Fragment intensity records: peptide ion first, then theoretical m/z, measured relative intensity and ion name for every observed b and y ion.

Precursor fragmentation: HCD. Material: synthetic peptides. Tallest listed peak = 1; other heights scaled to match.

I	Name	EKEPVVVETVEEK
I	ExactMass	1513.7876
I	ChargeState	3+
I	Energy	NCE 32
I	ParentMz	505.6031
#	mz	rel. int.	Annotation
1	147.113	0.14	y1
2	258.145	0.44	b2
3	276.155	0.36	y2
4	341.692	0.02	b6^2
5	387.187	0.47	b3
6	405.198	0.29	y3
7	417.216	0.02	y7^2
8	484.240	0.05	b4
9	504.266	0.25	y4
10	583.309	0.38	b5
11	605.314	0.67	y5
12	682.377	0.49	b6
13	734.357	1.00	y6
14	781.445	0.05	b7
15	833.425	0.70	y7
16	932.494	0.12	y8

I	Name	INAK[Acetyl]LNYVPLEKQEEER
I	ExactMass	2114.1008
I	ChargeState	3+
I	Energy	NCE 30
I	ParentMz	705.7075
#	mz	rel. int.	Annotation
1	175.119	0.07	y1
2	228.134	0.46	b2
3	235.142	0.03	b4^2
4	299.171	0.14	b3
5	304.162	0.06	y2
6	409.704	0.03	y6^2
7	433.204	0.03	y3
8	469.277	0.15	b4
9	474.225	0.03	y7^2
10	530.767	0.03	y8^2
11	562.247	0.04	y4
12	579.293	0.65	y9^2
13	582.361	0.03	b5
14	628.828	0.15	y10^2
15	690.305	0.10	y5
16	696.404	0.05	b6
17	710.359	0.07	y11^2
18	767.381	0.29	y12^2
19	818.400	0.12	y6
20	823.923	0.41	y13^2
21	859.467	0.06	b7
22	908.976	0.15	y14^2
23	944.494	0.29	y15^2
24	947.443	0.09	y7
25	958.536	0.01	b8
26	1001.516	0.11	y16^2
27	1060.527	0.04	y8
28	1157.580	1.00	y9
29	1256.648	0.09	y10
30	1419.711	0.03	y11
31	1533.754	0.05	y12
32	1646.838	0.01	y13

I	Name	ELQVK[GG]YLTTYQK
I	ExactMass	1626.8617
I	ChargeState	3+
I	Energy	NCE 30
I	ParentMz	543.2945
#	mz	rel. int.	Annotation
1	147.113	0.09	y1
2	243.134	0.07	b2
3	270.145	0.02	y4^2
4	275.171	0.13	y2
5	320.669	0.03	y5^2
6	371.193	0.12	b3
7	438.235	0.23	y3
8	470.261	0.09	b4
9	539.282	0.32	y4
10	579.811	0.19	y8^2
11	629.346	0.09	y9^2
12	640.330	1.00	y5
13	677.356	0.02	b10^2
14	693.375	0.02	y10^2
15	712.399	0.03	b5
16	753.414	0.35	y6
17	875.462	0.03	b6
18	916.477	0.27	y7
19	1158.615	0.02	y8

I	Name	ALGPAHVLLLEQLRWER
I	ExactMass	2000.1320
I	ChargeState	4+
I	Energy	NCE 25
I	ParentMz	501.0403
#	mz	rel. int.	Annotation
1	185.128	0.06	b2
2	242.150	0.01	b3
3	531.307	0.03	y12^3
4	565.309	0.02	y8^2
5	587.337	0.07	y14^3
6	606.344	1.00	y15^3
7	621.851	0.03	y9^2
8	644.039	0.08	y16^3
9	678.406	0.05	b13^2
10	727.928	0.04	y11^2
11	796.457	0.02	y12^2
12	831.976	0.01	y13^2

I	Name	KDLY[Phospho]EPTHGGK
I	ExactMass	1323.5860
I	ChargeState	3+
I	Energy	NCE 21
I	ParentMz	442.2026
#	mz	rel. int.	Annotation
1	147.113	0.04	y1
2	199.611	0.10	y4^2
3	204.134	0.01	y2
4	244.129	0.02	b2
5	261.156	0.10	y3
6	298.661	0.41	y6^2
7	300.625	0.01	b4^2
8	357.213	0.07	b3
9	365.146	0.02	b5^2
10	398.215	0.16	y4
11	464.197	0.05	b7^2
12	484.697	0.10	y8^2
13	499.262	0.07	y5
14	532.726	0.06	b8^2
15	541.239	0.26	y9^2
16	589.748	0.17	b10^2
17	596.315	0.25	y6
18	598.753	1.00	y10^2
19	600.243	0.15	b4
20	725.358	0.04	y7
21	729.286	0.29	b5
22	927.386	0.02	b7
23	968.387	0.07	y8

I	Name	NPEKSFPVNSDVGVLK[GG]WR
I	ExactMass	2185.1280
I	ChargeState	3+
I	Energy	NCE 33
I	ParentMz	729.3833
#	mz	rel. int.	Annotation
1	175.119	0.09	y1
2	212.103	0.07	b2
3	341.146	0.06	b3
4	358.714	0.04	y4^2
5	361.198	0.13	y2
6	400.701	0.05	b7^2
7	436.759	0.01	y6^2
8	450.235	0.03	b8^2
9	469.241	0.04	b4
10	486.293	0.02	y7^2
11	507.256	0.02	b9^2
12	550.772	0.02	b10^2
13	556.273	0.05	b5
14	587.322	0.01	y9^2
15	603.336	0.28	y3
16	608.286	0.11	b11^2
17	686.331	0.07	b13^2
18	703.341	0.11	b6
19	716.420	0.51	y4
20	742.404	0.04	y12^2
21	800.394	0.01	b7
22	815.489	0.18	y5
23	872.510	1.00	y6
24	899.462	0.09	b8
25	923.502	0.02	y15^2
26	971.578	0.25	y7
27	1013.505	0.02	b9
28	1086.605	0.13	y8
29	1173.637	0.14	y9
30	1215.564	0.06	b11
31	1287.680	0.13	y10
32	1371.654	0.02	b13
33	1386.749	0.02	y11
34	1483.802	0.02	y12

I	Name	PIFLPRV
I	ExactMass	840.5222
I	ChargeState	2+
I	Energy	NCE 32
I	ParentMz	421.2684
#	mz	rel. int.	Annotation
1	118.086	0.01	y1
2	211.144	0.15	b2
3	358.213	0.04	b3
4	371.240	0.14	y3
5	484.324	0.12	y4
6	631.393	1.00	y5
7	744.477	0.32	y6

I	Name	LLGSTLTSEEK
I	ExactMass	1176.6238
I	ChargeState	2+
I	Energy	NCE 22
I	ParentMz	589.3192
#	mz	rel. int.	Annotation
1	147.113	0.02	y1
2	227.175	0.45	b2
3	276.155	0.03	y2
4	284.197	0.06	b3
5	371.229	0.03	b4
6	472.277	0.02	b5
7	476.235	0.01	y9^2
8	492.230	0.03	y4
9	532.777	0.08	y10^2
10	585.361	0.02	b6
11	593.278	0.07	y5
12	706.362	0.06	y6
13	807.409	0.08	y7
14	894.441	0.08	y8
15	951.463	1.00	y9
16	1064.547	0.08	y10

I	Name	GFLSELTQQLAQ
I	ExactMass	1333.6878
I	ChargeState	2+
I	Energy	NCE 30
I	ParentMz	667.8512
#	mz	rel. int.	Annotation
1	147.076	1.00	y1
2	205.097	0.15	b2
3	218.114	0.48	y2
4	318.181	0.10	b3
5	331.198	0.07	y3
6	405.213	0.05	b4
7	459.256	0.07	y4
8	534.256	0.06	b5
9	647.340	0.07	b6
10	688.362	0.06	y6
11	801.446	0.07	y7
12	1004.505	0.10	b9

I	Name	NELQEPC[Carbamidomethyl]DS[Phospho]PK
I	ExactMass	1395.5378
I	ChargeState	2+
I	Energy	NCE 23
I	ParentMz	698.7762
#	mz	rel. int.	Annotation
1	244.093	0.67	b2
2	244.166	0.03	y2
3	357.177	0.53	b3
4	411.164	0.04	y3
5	485.235	0.24	b4
6	520.691	0.06	y8^2
7	577.233	0.35	y9^2
8	614.278	0.35	b5
9	783.274	1.00	y6
10	912.317	0.43	y7
11	1040.375	0.27	y8
12	1153.459	0.50	y9

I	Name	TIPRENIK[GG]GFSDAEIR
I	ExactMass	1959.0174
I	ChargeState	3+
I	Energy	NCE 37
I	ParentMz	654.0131
#	mz	rel. int.	Annotation
1	175.119	0.17	y1
2	215.139	0.13	b2
3	288.203	0.26	y2
4	417.246	0.01	y3
5	488.283	0.27	y4
6	603.310	0.07	y5
7	625.330	0.02	y10^2
8	690.342	0.20	y6
9	711.378	0.09	b6
10	824.462	0.06	b7
11	837.410	0.10	y7
12	873.450	1.00	y14^2
13	894.432	0.42	y8
14	1136.569	0.07	y9
15	1249.654	0.01	y10
16	1492.739	0.02	y12

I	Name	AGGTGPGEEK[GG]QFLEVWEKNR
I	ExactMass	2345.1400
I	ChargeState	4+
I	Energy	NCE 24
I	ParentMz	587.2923
#	mz	rel. int.	Annotation
1	129.066	0.16	b2
2	186.087	0.05	b3
3	287.135	0.07	b4
4	416.227	0.08	y6^2
5	417.257	0.03	y3
6	450.238	0.02	y10^3
7	480.749	0.05	y7^2
8	499.731	0.03	b10^2
9	530.951	0.07	y11^3
10	537.291	0.12	y8^2
11	546.299	0.05	y4
12	563.760	0.05	b11^2
13	610.825	0.25	y9^2
14	635.987	0.06	y14^3
15	668.338	0.61	y15^3
16	674.854	0.20	y10^2
17	687.345	0.75	y16^3
18	721.027	0.24	y17^3
19	732.379	0.06	y5
20	740.034	0.62	y18^3
21	758.357	0.03	b14^2
22	759.042	1.00	y19^3
23	795.923	0.06	y11^2
24	831.447	0.06	y6
25	860.444	0.06	y12^2
26	953.476	0.03	y14^2
27	960.490	0.05	y7
28	1002.003	0.06	y15^2

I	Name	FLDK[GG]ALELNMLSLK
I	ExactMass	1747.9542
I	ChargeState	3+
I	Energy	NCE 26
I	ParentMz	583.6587
#	mz	rel. int.	Annotation
1	147.113	0.09	y1
2	260.197	0.07	y2
3	261.160	0.31	b2
4	345.184	0.06	b5^2
5	347.229	0.29	y3
6	353.202	0.07	y6^2
7	376.187	0.06	b3
8	401.727	0.13	b6^2
9	409.744	0.17	y7^2
10	460.313	0.30	y4
11	466.248	0.18	b7^2
12	474.265	0.04	y8^2
13	522.790	0.09	b8^2
14	530.807	0.06	y9^2
15	579.811	0.07	b9^2
16	591.353	0.36	y5
17	618.325	0.07	b4
18	645.332	0.05	b10^2
19	687.395	0.16	y11^2
20	689.362	0.30	b5
21	701.874	0.02	b11^2
22	705.396	1.00	y6
23	744.908	0.91	y12^2
24	801.450	0.27	y13^2
25	802.446	0.36	b6
26	818.480	0.69	y7
27	931.488	0.54	b7
28	947.523	0.58	y8
29	1044.572	0.10	b8
30	1060.607	0.14	y9
31	1131.644	0.15	y10
32	1158.615	0.05	b9
33	1289.656	0.02	b10

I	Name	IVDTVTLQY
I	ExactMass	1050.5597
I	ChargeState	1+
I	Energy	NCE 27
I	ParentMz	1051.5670
#	mz	rel. int.	Annotation
1	213.160	0.27	b2
2	310.140	0.51	y2
3	328.187	0.29	b3
4	423.224	0.10	y3
5	429.234	1.00	b4
6	524.271	0.18	y4
7	528.303	0.55	b5
8	629.350	0.84	b6
9	742.435	0.33	b7
10	870.493	0.18	b8